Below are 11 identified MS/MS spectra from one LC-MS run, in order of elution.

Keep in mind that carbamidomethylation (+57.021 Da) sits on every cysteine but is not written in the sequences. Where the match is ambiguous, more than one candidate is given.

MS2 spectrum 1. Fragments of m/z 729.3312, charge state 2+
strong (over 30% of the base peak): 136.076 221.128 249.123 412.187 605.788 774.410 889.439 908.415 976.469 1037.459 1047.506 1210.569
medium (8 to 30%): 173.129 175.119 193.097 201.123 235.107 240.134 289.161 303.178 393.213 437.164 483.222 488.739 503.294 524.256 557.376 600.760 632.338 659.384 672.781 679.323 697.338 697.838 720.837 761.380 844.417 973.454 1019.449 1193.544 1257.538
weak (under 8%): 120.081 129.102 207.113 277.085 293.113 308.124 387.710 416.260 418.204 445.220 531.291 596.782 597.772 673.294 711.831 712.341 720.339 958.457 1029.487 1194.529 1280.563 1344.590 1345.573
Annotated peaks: 136.076 -> imm. Y | 1037.459 -> y8 | 908.415 -> y7 | 175.119 -> y1 | 761.380 -> y6 | 632.338 -> y5 | 503.294 -> y4 | 1257.538 -> y10 | 303.178 -> y2 | 973.454 -> y8-CH4SO | 240.134 -> b3-H2O | 201.123 -> b2 | 844.417 -> y7-CH4SO | 173.129 -> a2 | 1193.544 -> y10-CH4SO | 437.164 -> internal-SGYE | 697.838 -> precursor-CH4SO^2 13C | 600.760 -> y9^2 | 697.338 -> precursor-CH4SO^2 | 1019.449 -> y8-H2O | 1344.590 -> y11 | 416.260 -> y3 | 308.124 -> internal-SGY
Putative IDs:
* LSGYEM(+15.99)EESIQR | near certain, 99%

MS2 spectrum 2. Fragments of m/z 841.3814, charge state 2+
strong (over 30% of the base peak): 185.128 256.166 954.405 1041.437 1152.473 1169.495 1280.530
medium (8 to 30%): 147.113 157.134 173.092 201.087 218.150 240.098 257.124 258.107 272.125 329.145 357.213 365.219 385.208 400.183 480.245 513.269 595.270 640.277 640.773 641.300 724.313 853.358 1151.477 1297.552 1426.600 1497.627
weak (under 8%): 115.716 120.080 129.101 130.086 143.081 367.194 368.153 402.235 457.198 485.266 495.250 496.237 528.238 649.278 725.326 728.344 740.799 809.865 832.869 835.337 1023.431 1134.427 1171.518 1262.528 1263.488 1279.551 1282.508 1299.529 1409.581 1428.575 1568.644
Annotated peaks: 1041.437 -> y9 | 185.128 -> b2 | 1169.495 -> y10 | 954.405 -> y8 | 1152.473 -> y10-NH3 | 256.166 -> b3 | 1280.530 -> y11-NH3 | 1297.552 -> y11 | 201.087 -> internal-AE | 853.358 -> y7 | 157.134 -> a2 | 724.313 -> y6 | 385.208 -> b4 | 1426.600 -> y12 | 640.773 -> y11-NH3^2 | 595.270 -> y5 | 1497.627 -> y13 | 640.277 -> y11-H2O^2 | 365.219 -> y3 | 329.145 -> internal-AEQ | 240.098 -> internal-EQ-H2O | 218.150 -> y2 | 147.113 -> y1 | 480.245 -> y4 | 173.092 -> internal-AE-CO | 357.213 -> a4 | 513.269 -> b5 | 257.124 -> internal-QQ | 258.107 -> internal-EQ | 1151.477 -> y10-H2O | 272.125 -> internal-AAE | 400.183 -> internal-AAEQ | 1279.551 -> y11-H2O | 832.869 -> precursor-NH3^2 | 649.278 -> y11^2 | 1023.431 -> y9-H2O | 143.081 -> internal-AA | 130.086 -> y1-NH3 | 1409.581 -> y12-NH3 | 496.237 -> b5-NH3 | 120.080 -> imm. F | 129.101 -> y1-H2O | 1299.529 -> b12-H2O | 367.194 -> b4-H2O
Putative IDs:
* LAAEQQSTEEDDFAK | near certain, 99%

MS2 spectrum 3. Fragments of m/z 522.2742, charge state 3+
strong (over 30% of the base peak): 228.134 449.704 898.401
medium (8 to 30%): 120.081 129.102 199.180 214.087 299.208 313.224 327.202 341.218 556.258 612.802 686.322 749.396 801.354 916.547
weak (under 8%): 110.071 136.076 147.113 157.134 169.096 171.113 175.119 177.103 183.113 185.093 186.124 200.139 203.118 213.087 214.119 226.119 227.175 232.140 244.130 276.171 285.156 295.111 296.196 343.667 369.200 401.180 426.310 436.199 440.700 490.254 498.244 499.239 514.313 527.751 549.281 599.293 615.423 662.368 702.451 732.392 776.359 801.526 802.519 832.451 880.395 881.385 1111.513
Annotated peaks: 449.704 -> y8^2 | 898.401 -> y8 | 228.134 -> b3 | 341.218 -> b4 | 686.322 -> y6 | 313.224 -> a4 | 199.180 -> internal-LI-CO | 556.258 -> y11^2 | 801.354 -> y7 | 612.802 -> y12^2 | 327.202 -> internal-IGGV | 440.700 -> y8-H2O^2 | 213.087 -> internal-PD | 214.119 -> internal-GGV | 1111.513 -> y11 | 175.119 -> y1 | 369.200 -> y3 | 499.239 -> y9^2 | 227.175 -> internal-LI | 200.139 -> a3 | 171.113 -> internal-GL | 232.140 -> y2 | 343.667 -> y6^2 | 498.244 -> y4 | 599.293 -> y5 | 401.180 -> y7^2 | 185.093 -> internal-PD-CO | 880.395 -> y8-H2O | 527.751 -> y10^2 | 110.071 -> imm. H
Putative IDs:
* GGLIIGGVPDSTEHGR | near certain, 99%
Another precursor seems to contribute: FM(+15.99)SILCTR/2 at m/z 522.25, with 295.111 -> b2 | 436.199 -> y3 | 549.281 -> y4 | 662.368 -> y5 | 749.396 -> y6

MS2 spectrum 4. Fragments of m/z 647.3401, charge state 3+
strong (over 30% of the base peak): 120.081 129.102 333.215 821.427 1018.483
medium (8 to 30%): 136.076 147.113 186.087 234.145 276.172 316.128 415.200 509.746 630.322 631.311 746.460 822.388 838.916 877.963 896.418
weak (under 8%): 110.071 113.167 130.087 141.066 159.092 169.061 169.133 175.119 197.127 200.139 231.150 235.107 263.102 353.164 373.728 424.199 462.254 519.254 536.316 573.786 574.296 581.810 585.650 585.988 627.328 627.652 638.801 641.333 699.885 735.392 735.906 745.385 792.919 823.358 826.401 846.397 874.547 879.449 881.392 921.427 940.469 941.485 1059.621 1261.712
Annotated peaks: 821.427 -> y15^2 | 120.081 -> imm. F | 186.087 -> b2 | 746.460 -> y6 | 877.963 -> y16^2 | 373.728 -> y6^2 | 169.061 -> b2-NH3 | 641.333 -> precursor-H2O^3 | 110.071 -> imm. H | 699.885 -> y12^2 | 175.119 -> y1 | 1059.621 -> y9 | 585.988 -> y16^3 13C | 792.919 -> y14^2 | 1261.712 -> y11 | 881.392 -> b9 | 585.650 -> y16^3 | 874.547 -> y7 | 735.392 -> y13^2 | 536.316 -> y4
Putative IDs:
* ANIGDAHAMGQKPITFLR | very likely, 90%

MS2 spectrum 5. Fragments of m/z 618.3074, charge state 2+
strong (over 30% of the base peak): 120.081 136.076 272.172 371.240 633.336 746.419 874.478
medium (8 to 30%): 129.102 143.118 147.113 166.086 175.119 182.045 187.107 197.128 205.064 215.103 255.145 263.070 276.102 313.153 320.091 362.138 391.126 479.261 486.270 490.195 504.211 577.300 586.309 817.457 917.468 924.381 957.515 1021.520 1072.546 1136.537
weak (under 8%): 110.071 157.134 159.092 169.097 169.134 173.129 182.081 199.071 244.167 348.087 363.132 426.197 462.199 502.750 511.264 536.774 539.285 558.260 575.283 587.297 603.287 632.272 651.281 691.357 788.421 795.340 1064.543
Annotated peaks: 874.478 -> y8 | 746.419 -> y6 | 120.081 -> imm. F | 633.336 -> y5 | 272.172 -> y2 | 371.240 -> y3 | 486.270 -> y4 | 817.457 -> y7 | 391.126 -> internal-DM(+15.99)GA | 586.309 -> precursor-CH4SO^2 | 263.070 -> internal-DM(+15.99) | 1021.520 -> y9 | 276.102 -> internal-M(+15.99)GA | 215.103 -> b2 | 205.064 -> internal-M(+15.99)G | 175.119 -> y1 | 479.261 -> y9-CH4SO^2 | 1136.537 -> y10 | 362.138 -> b3 | 320.091 -> internal-DM(+15.99)G | 490.195 -> b5 | 187.107 -> a2 | 957.515 -> y9-CH4SO | 197.128 -> internal-VP | 1072.546 -> y10-CH4SO | 255.145 -> y2-NH3 | 426.197 -> b5-CH4SO | 462.199 -> a5 | 511.264 -> y9^2 | 603.287 -> b6 | 539.285 -> b6-CH4SO | 575.283 -> a6 | 502.750 -> y9-NH3^2 | 169.134 -> internal-VP-CO
Putative IDs:
* VDM(+15.99)GALFDVPR | near certain, 99%

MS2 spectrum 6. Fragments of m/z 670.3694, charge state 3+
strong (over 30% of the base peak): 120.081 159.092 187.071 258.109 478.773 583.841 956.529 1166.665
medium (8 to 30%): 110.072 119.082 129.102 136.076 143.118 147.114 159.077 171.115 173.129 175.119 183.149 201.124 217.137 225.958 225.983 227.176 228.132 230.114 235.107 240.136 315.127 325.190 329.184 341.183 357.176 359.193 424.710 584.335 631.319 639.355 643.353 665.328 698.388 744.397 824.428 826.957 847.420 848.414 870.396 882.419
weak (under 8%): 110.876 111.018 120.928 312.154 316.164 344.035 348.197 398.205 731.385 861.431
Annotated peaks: 1166.665 -> y10 | 258.109 -> b3 | 956.529 -> y8 | 187.071 -> b2 | 120.081 -> imm. F | 583.841 -> y10^2 | 478.773 -> y8^2 | 639.355 -> y11-NH3^2 | 230.114 -> a3 | 159.077 -> a2 | 329.184 -> a4 | 826.957 -> y15^2 | 201.124 -> internal-SI | 698.388 -> y12^2 | 175.119 -> y1 | 359.193 -> internal-GSIT | 110.072 -> imm. H | 357.176 -> b4 | 227.176 -> internal-LI | 173.129 -> internal-SI-CO | 228.132 -> internal-AVG
Putative IDs:
* GEAVGSITQPLPSSHLIFR | very likely, 90%

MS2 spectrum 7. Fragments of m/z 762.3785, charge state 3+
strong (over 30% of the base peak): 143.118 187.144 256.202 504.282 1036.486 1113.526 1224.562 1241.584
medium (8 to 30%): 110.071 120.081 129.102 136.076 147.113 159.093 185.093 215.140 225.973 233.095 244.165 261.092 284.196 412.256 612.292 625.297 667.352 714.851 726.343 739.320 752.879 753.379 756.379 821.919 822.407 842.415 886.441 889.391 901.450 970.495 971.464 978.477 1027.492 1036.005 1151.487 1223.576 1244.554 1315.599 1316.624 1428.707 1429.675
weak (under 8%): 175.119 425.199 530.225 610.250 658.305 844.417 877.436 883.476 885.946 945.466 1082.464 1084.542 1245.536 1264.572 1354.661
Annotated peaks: 187.144 -> a2 | 215.140 -> b2 | 1036.005 -> y18^2 | 244.165 -> y2 | 1315.599 -> y11 | 129.102 -> y1-H2O | 120.081 -> imm. F | 1428.707 -> y12 | 147.113 -> y1 | 110.071 -> imm. H | 625.297 -> b6-H2O | 756.379 -> precursor-H2O^3 | 821.919 -> y14^2 | 886.441 -> y15^2 13C | 1244.554 -> y10 | 842.415 -> y7 | 726.343 -> b7-H2O | 971.464 -> y8 | 1027.492 -> y18-NH3^2 | 714.851 -> y12^2 | 978.477 -> y17^2 | 1084.542 -> y9 | 877.436 -> y15-NH3^2 | 885.946 -> y15^2 | 658.305 -> y11^2
Putative IDs:
* TIDGQQTIIACIEGHQFEPK | near certain, 99%

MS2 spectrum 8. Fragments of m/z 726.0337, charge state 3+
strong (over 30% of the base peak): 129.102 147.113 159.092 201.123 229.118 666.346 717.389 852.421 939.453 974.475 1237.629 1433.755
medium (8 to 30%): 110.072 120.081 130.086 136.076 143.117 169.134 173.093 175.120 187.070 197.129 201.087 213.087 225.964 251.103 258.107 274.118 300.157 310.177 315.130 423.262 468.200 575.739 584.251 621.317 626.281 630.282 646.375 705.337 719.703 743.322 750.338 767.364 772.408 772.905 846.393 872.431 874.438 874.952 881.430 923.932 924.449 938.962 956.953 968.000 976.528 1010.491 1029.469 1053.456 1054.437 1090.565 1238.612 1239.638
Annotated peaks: 939.453 -> b9 | 229.118 -> b2 | 201.123 -> a2 | 1433.755 -> y12 | 717.389 -> y12^2 | 129.102 -> y1-H2O | 147.113 -> y1 | 974.475 -> y17^2 | 1237.629 -> y10 | 120.081 -> imm. F | 772.905 -> y13-NH3^2 | 1090.565 -> y9 | 130.086 -> y1-NH3 | 300.157 -> b3 | 938.962 -> y16^2 | 187.070 -> internal-EG | 169.134 -> internal-PV-CO | 315.130 -> internal-GEQ | 874.438 -> y15^2 | 173.093 -> internal-EA-CO | 201.087 -> internal-EA | 743.322 -> b7 | 197.129 -> internal-PV | 772.408 -> y13-H2O^2 | 646.375 -> y5 | 468.200 -> b5-H2O | 258.107 -> internal-EQ
Putative IDs:
* VEAEGEQPVFDSLEEELKK | very likely, 90%
Another precursor seems to contribute: WSGHWLGDNNASWDQLYK/3 at m/z 726.33, with 274.118 -> b2 | 310.177 -> y2 | 423.262 -> y3 | 666.346 -> y5 | 767.364 -> b6 | 852.421 -> y6 | 1010.491 -> y8 | 1053.456 -> b9

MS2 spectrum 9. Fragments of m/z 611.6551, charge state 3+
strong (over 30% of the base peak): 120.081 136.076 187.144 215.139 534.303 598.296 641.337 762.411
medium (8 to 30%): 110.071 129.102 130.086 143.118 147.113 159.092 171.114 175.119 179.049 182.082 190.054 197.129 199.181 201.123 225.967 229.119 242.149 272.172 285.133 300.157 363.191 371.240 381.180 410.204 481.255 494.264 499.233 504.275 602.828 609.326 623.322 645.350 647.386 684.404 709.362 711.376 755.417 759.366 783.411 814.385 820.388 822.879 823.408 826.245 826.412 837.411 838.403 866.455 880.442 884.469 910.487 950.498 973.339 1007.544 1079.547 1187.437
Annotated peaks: 120.081 -> imm. F | 598.296 -> b5 | 129.102 -> y1-H2O | 110.071 -> imm. H | 499.233 -> b4 | 147.113 -> y1 | 826.412 -> b7 | 504.275 -> y9^2 | 711.376 -> b6 | 1007.544 -> y9 | 910.487 -> y8 | 609.326 -> y5 | 285.133 -> b2 | 130.086 -> y1-NH3 | 363.191 -> y3
Putative IDs:
* HFVDVIDPSTLFVSEK | near certain, 99%

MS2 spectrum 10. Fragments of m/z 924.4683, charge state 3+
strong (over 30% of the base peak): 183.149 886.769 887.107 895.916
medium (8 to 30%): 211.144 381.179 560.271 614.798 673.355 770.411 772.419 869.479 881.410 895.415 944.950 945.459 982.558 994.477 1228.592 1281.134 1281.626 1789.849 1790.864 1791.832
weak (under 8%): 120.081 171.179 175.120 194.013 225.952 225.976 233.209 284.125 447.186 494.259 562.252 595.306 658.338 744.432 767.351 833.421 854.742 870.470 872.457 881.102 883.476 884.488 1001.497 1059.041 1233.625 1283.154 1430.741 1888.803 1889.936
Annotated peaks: 887.107 -> y23^3 13C | 886.769 -> y23^3 | 183.149 -> a2 | 895.916 -> y15^2 13C | 1281.626 -> y22^2 13C | 895.415 -> y15^2 | 1790.864 -> y15 13C | 614.798 -> y10^2 | 211.144 -> b2 | 1789.849 -> y15 | 1228.592 -> y10 | 881.410 -> y7 | 673.355 -> internal-PGEYLI | 945.459 -> y16^2 13C | 1281.134 -> y22^2 | 560.271 -> internal-PGEYL | 944.950 -> y16^2 | 770.411 -> b7 | 994.477 -> y8 | 982.558 -> b9 | 381.179 -> internal-PPGE | 595.306 -> y4 | 120.081 -> imm. F | 767.351 -> y6 | 1001.497 -> y17^2 | 562.252 -> internal-PSTFE | 284.125 -> internal-PGE | 175.120 -> y1 | 447.186 -> internal-PGEY | 494.259 -> b5 | 883.476 -> b8
Putative IDs:
* LPPGEYLIVPSTFEPHLNGDFCIR | very likely, 90%

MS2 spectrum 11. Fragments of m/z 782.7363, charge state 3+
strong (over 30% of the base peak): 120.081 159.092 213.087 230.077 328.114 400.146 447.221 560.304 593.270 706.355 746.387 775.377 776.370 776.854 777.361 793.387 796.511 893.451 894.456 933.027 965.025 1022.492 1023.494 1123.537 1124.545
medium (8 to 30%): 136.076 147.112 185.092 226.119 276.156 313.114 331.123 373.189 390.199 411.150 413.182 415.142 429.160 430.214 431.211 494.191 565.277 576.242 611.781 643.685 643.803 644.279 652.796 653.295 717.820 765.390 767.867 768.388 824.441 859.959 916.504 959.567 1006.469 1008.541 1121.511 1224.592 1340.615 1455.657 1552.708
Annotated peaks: 965.025 -> y17^2 | 796.511 -> y7 | 933.027 -> y17-CH4SO^2 | 230.077 -> b2 | 120.081 -> imm. F | 400.146 -> b4-H2O | 313.114 -> b3-H2O | 859.959 -> y15^2 | 1008.541 -> y18^2 | 824.441 -> y14^2 | 916.504 -> y16^2 | 136.076 -> imm. Y | 331.123 -> b3 | 959.567 -> y8
Putative IDs:
* DNTSPLALFSGM(+15.99)HYPLAQLVR | very likely, 90%

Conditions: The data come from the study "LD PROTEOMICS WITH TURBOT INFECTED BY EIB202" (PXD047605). In terms of species, the sample is from Scophthalmus maximus. Sample details: material: liver lipid droplets; time: 48 hours post-injection; treatment: PBS injection (control). Enzymatic digestion was performed using trypsin. The peptide ions were fragmented by HCD; the mass spectrometer was Q Exactive HF.